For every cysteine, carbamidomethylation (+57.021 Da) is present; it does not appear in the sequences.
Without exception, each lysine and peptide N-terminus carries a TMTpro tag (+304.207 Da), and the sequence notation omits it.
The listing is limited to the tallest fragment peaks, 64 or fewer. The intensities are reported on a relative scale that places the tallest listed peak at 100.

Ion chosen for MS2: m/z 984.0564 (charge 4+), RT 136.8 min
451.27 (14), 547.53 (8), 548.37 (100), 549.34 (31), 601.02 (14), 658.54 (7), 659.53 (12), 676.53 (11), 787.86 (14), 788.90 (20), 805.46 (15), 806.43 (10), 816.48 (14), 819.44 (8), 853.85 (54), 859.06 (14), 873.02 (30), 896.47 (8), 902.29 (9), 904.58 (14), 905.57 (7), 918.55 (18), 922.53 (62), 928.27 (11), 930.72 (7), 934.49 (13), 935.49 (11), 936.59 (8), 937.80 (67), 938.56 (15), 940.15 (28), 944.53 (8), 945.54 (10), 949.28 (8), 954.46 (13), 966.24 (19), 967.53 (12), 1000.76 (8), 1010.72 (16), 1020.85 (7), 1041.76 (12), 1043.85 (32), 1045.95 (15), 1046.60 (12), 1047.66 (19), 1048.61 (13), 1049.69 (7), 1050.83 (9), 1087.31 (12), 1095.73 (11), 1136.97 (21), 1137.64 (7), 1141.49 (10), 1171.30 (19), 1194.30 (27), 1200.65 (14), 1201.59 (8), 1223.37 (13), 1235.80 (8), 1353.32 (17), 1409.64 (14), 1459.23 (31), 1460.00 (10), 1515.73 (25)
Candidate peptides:
  LNSSIVEPKEPAPETADGPYLVIVEQPK: 0.99
Modified residues: only the fixed ones | Precursor error: -0.1 ppm | Intensity explained: 50% | Protein's organism: Homo sapiens | Residues whose order the peaks leave open: L1-I5, P13-E14, T15-A16, G18-L21
Fragment ions:
451.27	y1
548.37	y2
676.53	y3
805.46	y4
904.58	y5
930.72	y20+++
819.44	b5
918.55	b6
1047.66	b7
788.90	b9++
853.85	b10++
902.29	b11++
937.80	b12++
1050.83	b14++
1136.97	b16++
1194.30	b17++
1409.64	b21++
1459.23	b22++
1515.73	b23++
658.54	y3-H2O
1041.76	b14-H2O++
549.34	y2 isotope
806.43	y4 isotope
905.57	y5 isotope
1048.61	b7 isotope

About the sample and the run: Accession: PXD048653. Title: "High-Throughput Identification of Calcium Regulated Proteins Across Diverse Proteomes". The sample originates from Homo sapiens. Recorded for this sample: strain: HEK293T; material: cell lysate, soluble fraction after heating; treatment: thermal gradient 42-62 °C (PISA); fraction: 3. For digestion, trypsin was used. Acquisition: CID on Orbitrap Eclipse. Expect fragment mass errors of up to 0.5 m/z.